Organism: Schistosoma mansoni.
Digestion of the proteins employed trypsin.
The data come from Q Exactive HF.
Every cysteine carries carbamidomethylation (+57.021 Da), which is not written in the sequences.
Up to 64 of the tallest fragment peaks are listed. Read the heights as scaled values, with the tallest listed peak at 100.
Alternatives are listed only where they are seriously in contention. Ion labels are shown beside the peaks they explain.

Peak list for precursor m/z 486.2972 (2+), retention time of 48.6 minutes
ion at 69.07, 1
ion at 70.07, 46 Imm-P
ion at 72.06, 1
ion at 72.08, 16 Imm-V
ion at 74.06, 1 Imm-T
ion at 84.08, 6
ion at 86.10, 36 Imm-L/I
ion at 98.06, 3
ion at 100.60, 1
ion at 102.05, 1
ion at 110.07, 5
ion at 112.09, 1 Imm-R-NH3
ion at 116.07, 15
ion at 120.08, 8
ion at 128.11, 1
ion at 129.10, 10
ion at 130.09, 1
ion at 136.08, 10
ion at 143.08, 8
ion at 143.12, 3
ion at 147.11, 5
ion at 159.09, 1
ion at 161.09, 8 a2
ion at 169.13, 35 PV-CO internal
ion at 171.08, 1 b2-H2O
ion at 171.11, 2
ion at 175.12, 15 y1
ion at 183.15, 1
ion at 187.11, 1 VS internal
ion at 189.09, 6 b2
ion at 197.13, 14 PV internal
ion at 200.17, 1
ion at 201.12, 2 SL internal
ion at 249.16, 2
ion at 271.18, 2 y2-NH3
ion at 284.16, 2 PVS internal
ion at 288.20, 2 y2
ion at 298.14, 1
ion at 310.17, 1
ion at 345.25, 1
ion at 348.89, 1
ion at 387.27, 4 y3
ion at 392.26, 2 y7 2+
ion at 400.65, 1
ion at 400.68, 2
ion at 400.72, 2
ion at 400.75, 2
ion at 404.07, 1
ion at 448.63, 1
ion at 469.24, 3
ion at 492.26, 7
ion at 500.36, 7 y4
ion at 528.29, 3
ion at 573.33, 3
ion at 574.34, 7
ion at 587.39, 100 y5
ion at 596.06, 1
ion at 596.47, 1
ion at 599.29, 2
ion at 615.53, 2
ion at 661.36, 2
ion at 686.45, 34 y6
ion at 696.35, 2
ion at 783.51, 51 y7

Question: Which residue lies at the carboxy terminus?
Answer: R = arginine.

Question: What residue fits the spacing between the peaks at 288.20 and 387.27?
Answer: It works out to 99.07, which fits valine (V) (residue mass 99.07).

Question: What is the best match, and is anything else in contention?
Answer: STPVSLVLR
How sure: 0.99